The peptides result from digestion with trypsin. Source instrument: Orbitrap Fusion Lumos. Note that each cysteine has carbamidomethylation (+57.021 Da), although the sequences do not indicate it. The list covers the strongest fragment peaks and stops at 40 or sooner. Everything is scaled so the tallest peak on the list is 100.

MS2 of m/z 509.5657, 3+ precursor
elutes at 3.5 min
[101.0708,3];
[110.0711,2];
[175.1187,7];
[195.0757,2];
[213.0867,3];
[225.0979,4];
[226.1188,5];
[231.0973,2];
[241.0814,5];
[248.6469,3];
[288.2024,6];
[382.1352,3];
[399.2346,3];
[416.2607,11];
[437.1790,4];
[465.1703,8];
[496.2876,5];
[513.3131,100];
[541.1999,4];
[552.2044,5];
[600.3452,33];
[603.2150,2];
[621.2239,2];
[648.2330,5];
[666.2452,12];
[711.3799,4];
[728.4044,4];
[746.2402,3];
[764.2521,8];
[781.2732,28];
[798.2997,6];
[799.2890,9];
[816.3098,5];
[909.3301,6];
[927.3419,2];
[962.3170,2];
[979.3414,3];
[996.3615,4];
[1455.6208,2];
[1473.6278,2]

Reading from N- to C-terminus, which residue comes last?
Arginine (R).

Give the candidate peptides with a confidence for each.
EESHSNDQSPQIR (near certain)

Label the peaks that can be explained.
immonium Q	101.0708
immonium H	110.0711
y1	175.1187
int SH	225.0979
int PQ	226.1188
a2	231.0973
b2-H2O	241.0814
y4-NH3^2+	248.6469
y2	288.2024
y3-NH3	399.2346
y3	416.2607
b4-H2O	465.1703
y4-NH3	496.2876
y4	513.3131
b5-H2O	552.2044
y5	600.3452
b6-H2O	666.2452
y6-NH3	711.3799
y6	728.4044
b7-H2O	781.2732
b7	799.2890
b8-H2O	909.3301
b8	927.3419
b9-H2O	996.3615